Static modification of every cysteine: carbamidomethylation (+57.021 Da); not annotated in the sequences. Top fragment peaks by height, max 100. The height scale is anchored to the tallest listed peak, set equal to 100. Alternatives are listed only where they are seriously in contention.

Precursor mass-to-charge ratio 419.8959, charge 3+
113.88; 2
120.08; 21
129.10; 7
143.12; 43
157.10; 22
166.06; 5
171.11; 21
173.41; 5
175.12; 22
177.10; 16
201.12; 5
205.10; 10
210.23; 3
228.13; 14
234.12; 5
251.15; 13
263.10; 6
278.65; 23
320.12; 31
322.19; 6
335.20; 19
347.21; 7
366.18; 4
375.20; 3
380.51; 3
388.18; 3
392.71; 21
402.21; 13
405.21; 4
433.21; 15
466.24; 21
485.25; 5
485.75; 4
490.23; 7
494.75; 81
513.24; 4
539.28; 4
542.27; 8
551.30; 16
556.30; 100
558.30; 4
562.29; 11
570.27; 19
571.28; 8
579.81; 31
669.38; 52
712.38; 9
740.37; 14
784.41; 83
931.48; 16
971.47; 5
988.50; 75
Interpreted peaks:
mz,ion
120.08,immonium F
129.10,a2
143.12,int(GL-CO)
157.10,b2
171.11,int(GL)
175.12,y1
177.10,int(GF-CO)
205.10,int(GF)
228.13,int(GLG)
251.15,int(IH)
263.10,int(FD)
278.65,y4++
320.12,int(GFD)
322.19,y2
335.20,y5++
366.18,int(DIH)
392.71,y6++
402.21,y3-NH3
433.21,int(LGFD)
466.24,y7++
485.75,y8-H2O++
494.75,y8++
513.24,int(FDIH)
539.28,y4-NH3
551.30,y9++
556.30,y4
579.81,y10++
669.38,y5
784.41,y6
931.48,y7
971.47,y8-NH3
988.50,y8
Candidate: VGLGFDIHPFR
Chance of being right: 99%
Other possibilities: none
PTMs: none | Chemical formula: C60H88N16O14 | Precursor mass error: -0.6 ppm | Share of listed intensity explained: 86% | Source protein: 2-C-methyl-D-erythritol 2,4-cyclodiphosphate synthase (ispDF, A0A0D8FUN2) | Residues: 209-219 | Organism: Ferrimicrobium acidiphilum | Neutral mass: 1256.666 Da

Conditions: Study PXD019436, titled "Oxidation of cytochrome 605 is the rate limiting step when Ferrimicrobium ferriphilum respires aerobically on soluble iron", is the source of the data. Origin (species): Ferrimicrobium acidiphilum DSM 19497. Conditions of this sample: strain: DSM 19497; material: cells. The proteins were cleaved with trypsin. Acquired on Orbitrap Fusion with HCD.